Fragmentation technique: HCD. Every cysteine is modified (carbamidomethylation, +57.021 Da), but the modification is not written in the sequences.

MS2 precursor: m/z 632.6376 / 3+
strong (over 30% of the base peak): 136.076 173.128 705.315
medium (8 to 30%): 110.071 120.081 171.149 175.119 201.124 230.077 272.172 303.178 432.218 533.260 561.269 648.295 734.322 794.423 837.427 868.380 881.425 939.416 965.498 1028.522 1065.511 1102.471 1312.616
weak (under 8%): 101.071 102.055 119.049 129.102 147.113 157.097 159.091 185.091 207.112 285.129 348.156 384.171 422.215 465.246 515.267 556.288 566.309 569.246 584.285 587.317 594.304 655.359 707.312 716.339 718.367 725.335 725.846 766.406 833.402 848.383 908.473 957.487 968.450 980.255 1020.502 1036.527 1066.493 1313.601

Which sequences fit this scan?
SLVM[+15.9949]HPIYAYGSEEQR
Match confidence: high, 99%

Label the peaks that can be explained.
101.071 imm Q, 102.055 imm E, 110.071 imm H, 136.076 imm Y, 173.128 a(2), 175.119 y(1), 201.124 b(2), 303.178 y(2), 384.171 VM[+15.9949]H internal, 432.218 y(3), 556.288 a(5), 561.269 y(4), 584.285 b(5), 648.295 y(5), 705.315 y(6), 716.339 y(12)-H2O++, 725.335 y(12)++, 794.423 b(7), 868.380 y(7), 939.416 y(8), 957.487 b(8), 1028.522 b(9), 1102.471 y(9), 1312.616 y(11)

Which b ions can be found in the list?
b2, b5, b7, b8 and b9.